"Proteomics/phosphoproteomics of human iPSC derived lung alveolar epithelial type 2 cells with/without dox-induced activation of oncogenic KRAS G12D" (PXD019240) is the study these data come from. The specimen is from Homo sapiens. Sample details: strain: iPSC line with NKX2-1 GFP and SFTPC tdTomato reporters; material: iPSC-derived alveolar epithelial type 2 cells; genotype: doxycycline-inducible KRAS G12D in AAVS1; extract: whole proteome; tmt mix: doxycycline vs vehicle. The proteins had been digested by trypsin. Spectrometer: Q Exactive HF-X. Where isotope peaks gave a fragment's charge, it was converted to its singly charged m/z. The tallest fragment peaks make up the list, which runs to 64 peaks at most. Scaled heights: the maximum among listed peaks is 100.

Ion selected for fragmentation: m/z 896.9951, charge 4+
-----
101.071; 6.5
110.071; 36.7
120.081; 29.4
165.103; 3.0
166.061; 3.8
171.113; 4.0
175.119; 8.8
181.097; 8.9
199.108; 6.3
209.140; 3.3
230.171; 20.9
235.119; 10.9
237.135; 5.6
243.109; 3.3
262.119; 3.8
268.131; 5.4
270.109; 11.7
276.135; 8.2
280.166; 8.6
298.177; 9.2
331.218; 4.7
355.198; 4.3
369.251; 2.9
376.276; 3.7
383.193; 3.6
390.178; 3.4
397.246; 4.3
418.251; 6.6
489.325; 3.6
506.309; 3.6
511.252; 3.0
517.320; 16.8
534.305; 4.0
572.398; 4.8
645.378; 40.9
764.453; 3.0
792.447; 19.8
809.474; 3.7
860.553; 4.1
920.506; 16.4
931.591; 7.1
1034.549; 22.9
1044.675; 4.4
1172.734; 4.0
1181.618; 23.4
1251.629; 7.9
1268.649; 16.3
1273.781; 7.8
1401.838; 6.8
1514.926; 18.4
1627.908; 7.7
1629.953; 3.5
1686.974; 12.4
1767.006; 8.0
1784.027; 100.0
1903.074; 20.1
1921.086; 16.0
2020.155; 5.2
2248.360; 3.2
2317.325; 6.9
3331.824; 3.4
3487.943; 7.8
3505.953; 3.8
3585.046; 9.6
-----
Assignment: [+229.1629]-TSVQFQNFSPTVVHPGDLQTQLAVQTK[+229.1629]R
Match confidence: confident, 99%
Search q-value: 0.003
From protein: AP-2 complex subunit alpha-1 (AP2A1, O95782)
Location: 784-811
Species: Homo sapiens
Residues the ladder does not order: P10-V12, V24-K27
Marked peaks:
-----
101.071; 6.5 = Imm-Q
110.071; 36.7 = Imm-H
120.081; 29.4 = Imm-F
165.103; 3.0 = ?
166.061; 3.8 = ?
171.113; 4.0 = internal AV
175.119; 8.8 = y1
181.097; 8.9 = internal PT-H2O
199.108; 6.3 = internal PT
209.140; 3.3 = internal VH-CO
230.171; 20.9 = whole tag
235.119; 10.9 = internal HP
237.135; 5.6 = internal VH
243.109; 3.3 = internal QN
262.119; 3.8 = internal NF
268.131; 5.4 = ?
270.109; 11.7 = internal PGD
276.135; 8.2 = internal QF
280.166; 8.6 = internal PTV-H2O
298.177; 9.2 = internal PTV
331.218; 4.7 = b1
355.198; 4.3 = ?
369.251; 2.9 = ?
376.276; 3.7 = ?
383.193; 3.6 = internal PGDL
390.178; 3.4 = internal FQN
397.246; 4.3 = internal PTVV
418.251; 6.6 = b2
489.325; 3.6 = a3
506.309; 3.6 = ?
511.252; 3.0 = internal PGDLQ
517.320; 16.8 = b3
534.305; 4.0 = internal PTVVH
572.398; 4.8 = ?
645.378; 40.9 = b4
764.453; 3.0 = a5
792.447; 19.8 = b5
809.474; 3.7 = ?
860.553; 4.1 = y5
920.506; 16.4 = b6
931.591; 7.1 = y6
1034.549; 22.9 = b7
1044.675; 4.4 = y7
1172.734; 4.0 = y8
1181.618; 23.4 = b8
1251.629; 7.9 = b9-NH3
1268.649; 16.3 = b9
1273.781; 7.8 = y9
1401.838; 6.8 = y10
1514.926; 18.4 = y11
1627.908; 7.7 = ?
1629.953; 3.5 = y12
1686.974; 12.4 = y13
1767.006; 8.0 = y14-NH3
1784.027; 100.0 = y14
1903.074; 20.1 = y15-H2O
1921.086; 16.0 = y15
2020.155; 5.2 = y16
2248.360; 3.2 = ?
2317.325; 6.9 = y19
3331.824; 3.4 = ?
3487.943; 7.8 = ?
3505.953; 3.8 = ?
3585.046; 9.6 = ?
-----